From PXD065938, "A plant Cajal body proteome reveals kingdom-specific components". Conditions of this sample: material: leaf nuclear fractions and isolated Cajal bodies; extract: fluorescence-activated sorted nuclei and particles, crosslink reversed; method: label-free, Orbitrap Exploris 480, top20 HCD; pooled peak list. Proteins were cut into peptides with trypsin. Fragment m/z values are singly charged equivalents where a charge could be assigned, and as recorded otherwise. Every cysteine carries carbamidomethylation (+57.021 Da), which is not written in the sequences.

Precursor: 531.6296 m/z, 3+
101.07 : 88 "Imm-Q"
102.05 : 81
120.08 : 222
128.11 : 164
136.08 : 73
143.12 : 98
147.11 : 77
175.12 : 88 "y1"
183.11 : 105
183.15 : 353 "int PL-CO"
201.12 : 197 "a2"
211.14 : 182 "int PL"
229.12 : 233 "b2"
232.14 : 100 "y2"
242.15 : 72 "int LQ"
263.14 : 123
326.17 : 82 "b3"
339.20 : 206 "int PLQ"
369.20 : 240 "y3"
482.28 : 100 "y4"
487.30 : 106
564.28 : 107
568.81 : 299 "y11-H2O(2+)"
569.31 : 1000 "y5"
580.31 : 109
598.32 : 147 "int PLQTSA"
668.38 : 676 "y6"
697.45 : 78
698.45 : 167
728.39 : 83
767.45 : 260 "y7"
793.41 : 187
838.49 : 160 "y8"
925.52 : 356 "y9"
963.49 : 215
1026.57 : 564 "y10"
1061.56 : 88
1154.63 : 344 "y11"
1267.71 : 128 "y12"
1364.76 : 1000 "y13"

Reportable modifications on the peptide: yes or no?
Modifications to report: none.

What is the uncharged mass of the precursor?
(m/z − 1.00728) × 3 = 1591.867 Da.

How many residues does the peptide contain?
It has 15 residues.

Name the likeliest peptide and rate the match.
IDPLQTSAVVSLHGR [near certain]

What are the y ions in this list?
y1, y2, y3, y4, y5, y6, y7, y8, y9, y10, y11, y12 and y13.